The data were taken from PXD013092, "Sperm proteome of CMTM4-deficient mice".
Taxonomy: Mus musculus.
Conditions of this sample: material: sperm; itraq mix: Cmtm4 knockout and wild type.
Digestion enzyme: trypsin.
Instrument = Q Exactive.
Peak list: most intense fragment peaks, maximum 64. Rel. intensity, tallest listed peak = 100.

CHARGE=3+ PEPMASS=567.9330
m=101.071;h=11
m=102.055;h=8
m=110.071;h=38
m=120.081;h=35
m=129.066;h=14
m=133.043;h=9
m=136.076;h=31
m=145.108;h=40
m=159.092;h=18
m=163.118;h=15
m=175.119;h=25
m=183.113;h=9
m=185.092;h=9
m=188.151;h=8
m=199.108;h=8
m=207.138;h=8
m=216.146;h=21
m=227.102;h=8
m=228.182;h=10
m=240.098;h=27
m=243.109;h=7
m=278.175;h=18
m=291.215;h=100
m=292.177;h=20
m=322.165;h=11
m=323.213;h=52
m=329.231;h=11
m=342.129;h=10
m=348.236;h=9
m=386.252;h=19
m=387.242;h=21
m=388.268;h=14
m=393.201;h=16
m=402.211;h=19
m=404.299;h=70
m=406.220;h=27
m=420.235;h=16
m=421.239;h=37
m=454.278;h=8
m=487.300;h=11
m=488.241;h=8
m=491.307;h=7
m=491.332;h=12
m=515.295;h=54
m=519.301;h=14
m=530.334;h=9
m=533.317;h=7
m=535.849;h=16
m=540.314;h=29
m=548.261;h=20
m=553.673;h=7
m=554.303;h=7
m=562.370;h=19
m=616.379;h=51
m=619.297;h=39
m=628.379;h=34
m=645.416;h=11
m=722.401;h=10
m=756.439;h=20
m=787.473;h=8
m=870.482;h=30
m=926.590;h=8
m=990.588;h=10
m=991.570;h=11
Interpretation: [+42.0106]-SQVEFEM[+15.9949]AC[+57.0215]ASLK[+144.1021]
Match confidence: 0.90
Molecular formula: C69[13C]3H116N17[15N]O25S2; Precursor neutral mass: 1700.777 Da; Order not fixed by the main ion series: S1-A8
Assigned peaks:
mz,ion
101.07,imm. Q
102.06,a1
120.08,imm. F
133.04,imm. C(cam)
145.11,intact tag
240.10,b2-H2O
291.22,y1
404.30,y2
491.33,y3
562.37,y4
722.40,y5